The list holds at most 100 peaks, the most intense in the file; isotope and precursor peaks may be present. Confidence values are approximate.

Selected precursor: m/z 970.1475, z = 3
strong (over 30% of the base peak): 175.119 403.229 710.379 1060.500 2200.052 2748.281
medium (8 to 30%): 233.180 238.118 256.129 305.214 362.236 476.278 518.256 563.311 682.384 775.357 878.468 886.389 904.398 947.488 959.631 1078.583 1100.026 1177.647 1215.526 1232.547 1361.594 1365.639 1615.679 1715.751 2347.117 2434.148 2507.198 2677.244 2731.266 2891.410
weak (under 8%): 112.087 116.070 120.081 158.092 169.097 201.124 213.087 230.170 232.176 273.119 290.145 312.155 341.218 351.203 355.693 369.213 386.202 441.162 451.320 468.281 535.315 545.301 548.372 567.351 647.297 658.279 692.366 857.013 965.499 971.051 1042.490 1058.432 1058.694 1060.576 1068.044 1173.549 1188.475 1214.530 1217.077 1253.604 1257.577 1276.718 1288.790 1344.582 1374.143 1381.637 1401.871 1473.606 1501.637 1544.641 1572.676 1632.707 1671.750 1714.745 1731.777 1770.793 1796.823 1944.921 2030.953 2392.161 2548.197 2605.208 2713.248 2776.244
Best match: (tmtpro)-GNSFPASLVVAAEEGDREQEDLDR (high)
Mods: a TMTpro tag on the N-terminus
Molecular formula: C116[13C]7H195N33[15N]2O46
Precursor error: +1.2 ppm
Share of listed intensity explained: 64%
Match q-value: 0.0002
Neutral mass: 2907.421 Da
Peak annotations: y1 at 175.119, y3 at 403.229, b4 at 710.379, y8 at 1060.500, b3 at 563.311, b7-H2O at 947.488, y7-H2O at 886.389, a4 at 682.384, y4 at 518.256, int PAS at 256.129, int PAS-H2O at 238.118, y20^2+ at 1100.026, b8 at 1078.583, y10 at 1232.547, y6 at 775.357, b2 at 476.278, y11 at 1361.594, b6 at 878.468, y7 at 904.398, b9 at 1177.647, y14-NH3 at 1615.679, intact tag at 305.214, y10-NH3 at 1215.526, b1 at 362.236, int PASL at 369.213, b7 at 965.499, b8-H2O at 1060.576, a3 at 535.315, y8-H2O at 1042.490, int PASLV at 468.281, y2-NH3 at 273.119, y13-NH3 at 1544.641, immonium F at 120.081, b4-H2O at 692.366, y2 at 290.145, y1-NH3 at 158.092, b10 at 1276.718, int PA at 169.097, b21^2+ at 1253.604, immonium R-NH3 at 112.087, b3-H2O at 545.301, y15-NH3 at 1714.745, int PASLVV at 567.351, y5 at 647.297, y10-H2O at 1214.530, y12-NH3 at 1473.606, y18 at 2030.953, y15 at 1731.777, int VVAA at 341.218, y14 at 1632.707, y22^2+ at 1217.077, y3-NH3 at 386.202, int SL at 201.124

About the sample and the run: Sampled organism(s): Mus musculus. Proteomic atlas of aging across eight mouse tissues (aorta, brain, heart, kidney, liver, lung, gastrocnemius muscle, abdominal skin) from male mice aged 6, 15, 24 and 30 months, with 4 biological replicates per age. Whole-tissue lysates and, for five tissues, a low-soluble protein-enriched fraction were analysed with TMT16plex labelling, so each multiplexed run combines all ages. The sample: strain: C57BL/6J; genotype: wild type; mixed in run: ages 6, 15, 24 and 30 months. Proteins were subjected to digestion with trypsin. The mass spectrometer used for acquisition was Orbitrap Fusion Lumos.